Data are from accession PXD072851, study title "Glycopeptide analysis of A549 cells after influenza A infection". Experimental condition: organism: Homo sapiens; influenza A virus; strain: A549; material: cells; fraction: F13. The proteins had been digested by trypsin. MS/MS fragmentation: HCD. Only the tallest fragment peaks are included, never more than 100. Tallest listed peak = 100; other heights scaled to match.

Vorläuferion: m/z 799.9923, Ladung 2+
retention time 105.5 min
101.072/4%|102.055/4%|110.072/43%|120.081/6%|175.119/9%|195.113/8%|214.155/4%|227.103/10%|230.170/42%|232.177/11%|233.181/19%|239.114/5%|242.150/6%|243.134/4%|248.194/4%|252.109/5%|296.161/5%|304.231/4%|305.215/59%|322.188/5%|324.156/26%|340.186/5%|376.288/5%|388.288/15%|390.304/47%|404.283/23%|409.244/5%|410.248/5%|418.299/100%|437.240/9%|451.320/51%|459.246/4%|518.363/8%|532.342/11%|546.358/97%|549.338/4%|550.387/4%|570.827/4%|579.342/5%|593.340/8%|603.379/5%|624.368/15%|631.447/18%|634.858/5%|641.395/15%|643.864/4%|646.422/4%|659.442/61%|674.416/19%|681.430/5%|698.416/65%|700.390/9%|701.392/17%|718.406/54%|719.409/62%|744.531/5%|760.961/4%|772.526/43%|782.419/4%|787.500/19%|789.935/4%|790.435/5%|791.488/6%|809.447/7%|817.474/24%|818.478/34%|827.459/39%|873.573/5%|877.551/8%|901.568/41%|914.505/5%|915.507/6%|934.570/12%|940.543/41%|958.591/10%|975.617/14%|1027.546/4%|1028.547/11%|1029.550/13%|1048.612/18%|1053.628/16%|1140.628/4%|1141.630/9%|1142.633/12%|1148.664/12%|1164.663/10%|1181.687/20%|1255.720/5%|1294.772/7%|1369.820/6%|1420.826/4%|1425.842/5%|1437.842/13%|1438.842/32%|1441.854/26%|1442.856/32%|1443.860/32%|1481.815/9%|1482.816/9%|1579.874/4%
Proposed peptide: (tmtpro)-IQILEGW(kyn)K(tmtpro)
Match probability: 90%
PTMs: a TMTpro tag on the N-terminus, oxidation to kynurenine on W7 and a TMTpro tag on K8 | Elemental formula: C62[13C]14H125N13[15N]4O19 | Calculated monoisotopic mass: 1597.9689 Da | Mass error: +0.7 ppm | Share of listed intensity explained: 48% | Organism: Homo sapiens | Measured neutral mass: 1597.970 Da | Residues whose order the peaks leave open: none
Labelled peaks: 418.299 -> b1 | 546.358 -> b2 | 698.416 -> y3 | 659.442 -> b3 | 305.215 -> cleaved tag | 451.320 -> y1 | 390.304 -> a1 | 772.526 -> b4 | 901.568 -> b5 | 940.543 -> y5 | 827.459 -> y4 | 1181.687 -> y7 | 631.447 -> a3 | 1053.628 -> y6 | 641.395 -> y2 | 624.368 -> y2-NH3 | 1148.664 -> b7 | 1164.663 -> y7-NH3 | 958.591 -> b6 | 518.363 -> a2 | 809.447 -> y4-H2O | 242.150 -> internal-QI | 873.573 -> a5 | 744.531 -> a4 | 243.134 -> internal-LE | 214.155 -> internal-QI-CO | 102.055 -> imm(E) | 101.072 -> imm(Q)